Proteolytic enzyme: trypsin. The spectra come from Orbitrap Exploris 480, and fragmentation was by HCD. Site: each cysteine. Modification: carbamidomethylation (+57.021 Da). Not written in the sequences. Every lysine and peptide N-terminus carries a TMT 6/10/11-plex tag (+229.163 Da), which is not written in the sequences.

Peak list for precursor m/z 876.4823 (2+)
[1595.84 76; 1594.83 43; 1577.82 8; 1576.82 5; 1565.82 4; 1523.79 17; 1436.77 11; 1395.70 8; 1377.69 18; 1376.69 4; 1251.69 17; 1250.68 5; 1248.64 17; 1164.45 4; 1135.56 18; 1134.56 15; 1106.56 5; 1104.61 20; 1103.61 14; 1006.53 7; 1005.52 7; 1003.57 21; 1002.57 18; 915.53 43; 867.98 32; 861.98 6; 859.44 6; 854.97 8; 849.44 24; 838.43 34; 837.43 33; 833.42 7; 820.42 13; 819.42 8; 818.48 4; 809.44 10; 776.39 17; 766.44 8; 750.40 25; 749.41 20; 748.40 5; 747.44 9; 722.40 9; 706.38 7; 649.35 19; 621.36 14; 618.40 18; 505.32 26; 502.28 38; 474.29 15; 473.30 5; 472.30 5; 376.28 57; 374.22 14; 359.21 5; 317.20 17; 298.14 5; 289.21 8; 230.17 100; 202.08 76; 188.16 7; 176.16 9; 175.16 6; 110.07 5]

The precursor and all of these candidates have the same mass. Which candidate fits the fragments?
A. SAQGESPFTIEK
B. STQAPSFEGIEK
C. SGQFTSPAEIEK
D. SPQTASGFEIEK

The peptide is SGQFTSPAEIEK (C).

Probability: 0.99
Ion assignments:
230.17,whole tag
376.28,y1
915.53,y6
502.28,b3
838.43,b6 13C
837.43,b6
867.98,precursor-NH3++
505.32,y2
750.40,b5
1003.57,y7 13C
649.35,b4
1135.56,b9 13C
618.40,y3
1002.57,y7
317.20,b1
474.29,a3
1134.56,b9
621.36,a4
374.22,b2
1103.61,y8
809.44,a6
747.44,y4
722.40,a5
819.42,b6-H2O
289.21,a1
1006.53,b8 13C
1005.52,b8
1250.68,y9
298.14,internal PAE
1376.69,b11
818.48,y5